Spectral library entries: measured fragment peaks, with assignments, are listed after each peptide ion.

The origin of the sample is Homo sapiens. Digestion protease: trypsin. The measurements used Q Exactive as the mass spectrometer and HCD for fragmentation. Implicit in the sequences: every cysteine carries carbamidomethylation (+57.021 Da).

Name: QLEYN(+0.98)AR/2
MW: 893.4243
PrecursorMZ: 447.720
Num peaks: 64
68.278 4
68.282 6
70.066 100
72.081 61
74.061 22
82.326 3
84.045 32 Imm-E-H2O
84.081 21
86.097 83 Imm-L/I
96.957 5
101.071 15 a1
102.055 41 Imm-E
107.924 3
110.071 6
112.087 4 Imm-R-NH3
113.071 5
115.086 5
116.071 4
120.080 15
127.086 13
129.102 31
129.995 3
130.049 4
130.086 6
133.043 4
136.076 46 Imm-Y
141.065 5
143.117 4
147.113 14
149.023 13
155.081 5
158.092 6 y1-NH3
167.081 5
169.133 7
173.128 7
175.119 45 y1
191.118 3
196.144 28
197.128 58
197.145 6
201.123 5
209.229 3
214.154 18 a2
224.139 15 b2-H2O
225.123 14 b2-NH3
242.149 4 b2
246.155 97 y2
247.107 7
288.202 5
289.160 4
290.184 5
299.243 3
300.347 3
357.094 3
361.025 20
361.182 35 y3
395.196 6
397.711 15
438.713 46 p-H2O(2+)
524.247 31 y4
629.208 5
631.266 6 b5-H2O
635.275 4 y5-H2O
653.282 22 y5
Confidence: 0.99